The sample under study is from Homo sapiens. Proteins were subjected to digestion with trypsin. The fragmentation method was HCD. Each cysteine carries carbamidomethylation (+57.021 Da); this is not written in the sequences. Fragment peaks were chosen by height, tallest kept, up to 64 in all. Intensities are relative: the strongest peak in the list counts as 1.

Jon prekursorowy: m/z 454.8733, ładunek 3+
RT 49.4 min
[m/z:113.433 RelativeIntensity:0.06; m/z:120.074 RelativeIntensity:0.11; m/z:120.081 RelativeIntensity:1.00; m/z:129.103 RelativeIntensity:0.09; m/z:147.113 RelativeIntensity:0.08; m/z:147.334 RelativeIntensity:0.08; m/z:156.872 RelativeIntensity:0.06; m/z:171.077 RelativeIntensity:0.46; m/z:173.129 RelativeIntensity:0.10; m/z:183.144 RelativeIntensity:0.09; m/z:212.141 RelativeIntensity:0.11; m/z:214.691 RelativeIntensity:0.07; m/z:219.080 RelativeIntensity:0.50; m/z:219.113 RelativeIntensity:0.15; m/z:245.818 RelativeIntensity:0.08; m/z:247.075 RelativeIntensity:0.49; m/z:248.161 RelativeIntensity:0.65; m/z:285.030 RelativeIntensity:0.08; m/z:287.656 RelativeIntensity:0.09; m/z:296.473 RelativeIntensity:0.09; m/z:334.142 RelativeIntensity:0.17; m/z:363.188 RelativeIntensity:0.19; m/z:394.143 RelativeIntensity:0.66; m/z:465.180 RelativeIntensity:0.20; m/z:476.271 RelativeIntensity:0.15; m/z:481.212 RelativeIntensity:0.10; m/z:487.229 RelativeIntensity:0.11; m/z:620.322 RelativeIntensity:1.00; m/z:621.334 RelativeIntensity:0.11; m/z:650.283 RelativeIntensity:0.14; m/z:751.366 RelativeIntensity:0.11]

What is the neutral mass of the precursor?
By the relation M = (m/z − 1.00728) × 3, M is 1361.598 Da.

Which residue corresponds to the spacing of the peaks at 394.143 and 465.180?
Taking the difference yields 71.037, in agreement with alanine (A), residue mass 71.037.

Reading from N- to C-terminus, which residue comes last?
The residue is lysine (K).

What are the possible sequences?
{"DMFAFMGSLDTK": "almost certain, 99%"}

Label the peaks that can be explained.
120.081 -> immonium F, 129.103 -> y1-H2O, 147.113 -> y1, 219.080 -> a2, 219.113 -> internal FA, 247.075 -> b2, 248.161 -> y2, 363.188 -> y3, 394.143 -> b3, 465.180 -> b4, 476.271 -> y4, 620.322 -> y6, 751.366 -> y7

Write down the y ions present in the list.
y1, y2, y3, y4, y6 and y7.

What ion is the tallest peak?
The identity of the m/z 120.081 peak is immonium F: the immonium ion of phenylalanine.